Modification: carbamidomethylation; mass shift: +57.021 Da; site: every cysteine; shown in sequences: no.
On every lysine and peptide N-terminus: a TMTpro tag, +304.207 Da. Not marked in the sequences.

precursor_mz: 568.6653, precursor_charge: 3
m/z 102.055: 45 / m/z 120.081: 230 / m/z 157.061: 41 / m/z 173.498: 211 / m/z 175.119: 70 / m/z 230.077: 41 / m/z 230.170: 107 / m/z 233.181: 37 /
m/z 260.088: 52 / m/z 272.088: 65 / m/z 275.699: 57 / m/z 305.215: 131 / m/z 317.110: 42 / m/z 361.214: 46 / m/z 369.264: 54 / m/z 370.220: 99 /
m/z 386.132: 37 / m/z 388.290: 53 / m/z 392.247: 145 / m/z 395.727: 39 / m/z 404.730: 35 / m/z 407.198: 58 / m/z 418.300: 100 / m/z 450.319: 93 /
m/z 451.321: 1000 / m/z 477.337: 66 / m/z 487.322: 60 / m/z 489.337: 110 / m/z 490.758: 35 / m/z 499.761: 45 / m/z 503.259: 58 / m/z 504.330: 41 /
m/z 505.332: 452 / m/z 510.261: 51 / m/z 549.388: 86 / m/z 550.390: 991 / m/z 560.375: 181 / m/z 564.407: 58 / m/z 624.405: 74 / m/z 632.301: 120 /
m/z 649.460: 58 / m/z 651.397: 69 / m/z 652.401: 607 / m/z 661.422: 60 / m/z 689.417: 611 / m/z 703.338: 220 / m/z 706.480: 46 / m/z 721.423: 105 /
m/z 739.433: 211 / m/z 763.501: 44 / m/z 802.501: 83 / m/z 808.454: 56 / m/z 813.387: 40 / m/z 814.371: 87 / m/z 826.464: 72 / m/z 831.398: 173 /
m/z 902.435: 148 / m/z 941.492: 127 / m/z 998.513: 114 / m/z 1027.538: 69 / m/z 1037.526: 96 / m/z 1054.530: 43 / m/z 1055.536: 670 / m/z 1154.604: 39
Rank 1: SLFSSN(+0.98)GGVVK [0.99]
Theoretical neutral mass: 1702.9751 Da
Mass error: -0.6 ppm
Backbone bonds with an ion: 10 of 10
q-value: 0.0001
Protein match: Polypyrimidine tract-binding protein 1 (Ptbp1, P17225)
Position in protein: 496-506
Protein's organism: Mus musculus
Measured neutral mass: 1702.974 Da
Stretches of unproven order: none
Peak annotations: 120.08 -> Imm-F; 230.08 -> N(+0.98)GG internal; 260.09 -> SN(+0.98)G internal; 275.70 -> y2(2+); 305.22 -> cleaved tag; 317.11 -> SN(+0.98)GG internal; 392.25 -> b1; 451.32 -> y1; 477.34 -> a2; 487.32 -> b2-H2O; 505.33 -> b2; 550.39 -> y2; 624.41 -> a3; 649.46 -> y3; 652.40 -> b3; 706.48 -> y4; 721.42 -> b4-H2O; 739.43 -> b4; 763.50 -> y5; 808.45 -> b5-H2O; 826.46 -> b5; 941.49 -> b6; 998.51 -> b7; 1027.54 -> a8; 1037.53 -> b8-H2O; 1055.54 -> b8; 1154.60 -> b9

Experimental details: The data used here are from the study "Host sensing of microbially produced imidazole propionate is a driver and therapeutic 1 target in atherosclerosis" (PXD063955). Source organism: Mus musculus. Proteins were subjected to digestion with trypsin. Which instrument and fragmentation? Orbitrap Fusion and HCD.